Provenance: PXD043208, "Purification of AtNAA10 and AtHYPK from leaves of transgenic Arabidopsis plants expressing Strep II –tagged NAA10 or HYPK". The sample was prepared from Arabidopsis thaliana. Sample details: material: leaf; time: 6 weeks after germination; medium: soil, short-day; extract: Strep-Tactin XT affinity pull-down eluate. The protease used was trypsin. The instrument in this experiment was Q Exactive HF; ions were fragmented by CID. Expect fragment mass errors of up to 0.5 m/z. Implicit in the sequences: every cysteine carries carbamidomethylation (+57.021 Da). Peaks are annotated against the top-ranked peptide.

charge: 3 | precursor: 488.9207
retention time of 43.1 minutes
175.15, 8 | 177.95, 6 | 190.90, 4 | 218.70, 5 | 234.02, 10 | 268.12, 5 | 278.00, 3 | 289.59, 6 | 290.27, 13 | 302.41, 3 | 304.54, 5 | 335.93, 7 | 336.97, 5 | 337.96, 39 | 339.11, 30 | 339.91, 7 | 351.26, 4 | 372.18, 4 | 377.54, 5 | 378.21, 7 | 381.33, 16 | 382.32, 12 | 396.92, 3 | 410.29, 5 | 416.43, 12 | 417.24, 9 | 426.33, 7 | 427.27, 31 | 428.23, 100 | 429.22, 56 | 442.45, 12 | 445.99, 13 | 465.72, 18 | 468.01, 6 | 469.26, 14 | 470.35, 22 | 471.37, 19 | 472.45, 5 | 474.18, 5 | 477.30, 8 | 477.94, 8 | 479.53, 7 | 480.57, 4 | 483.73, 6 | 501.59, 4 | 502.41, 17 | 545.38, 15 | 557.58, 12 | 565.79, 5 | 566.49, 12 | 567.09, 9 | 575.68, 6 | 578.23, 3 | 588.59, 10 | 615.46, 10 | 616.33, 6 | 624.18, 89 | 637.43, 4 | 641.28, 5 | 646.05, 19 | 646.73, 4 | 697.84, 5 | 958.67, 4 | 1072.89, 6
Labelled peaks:
ion	m/z
y1	175.15
y2	290.27
y5 2+	337.96
y10 3+	416.43
y7 2+	445.99
b8 2+	474.18
y8 2+	502.41
y9 2+	566.49
b10 2+	588.59
y10 2+	624.18
b11 2+	646.05
Peptide: AFDKLTDRVEDR - 99%
PTMs: none
Error: +2.3 ppm
Intensity explained: 29%
Bonds covered: 8 of 11
Protein: Nascent polypeptide-associated complex subunit alpha-like UBA domain-containing protein (At3g06610, A0A384KCV4)
Position in protein: 24-35
Protein's organism: Arabidopsis thaliana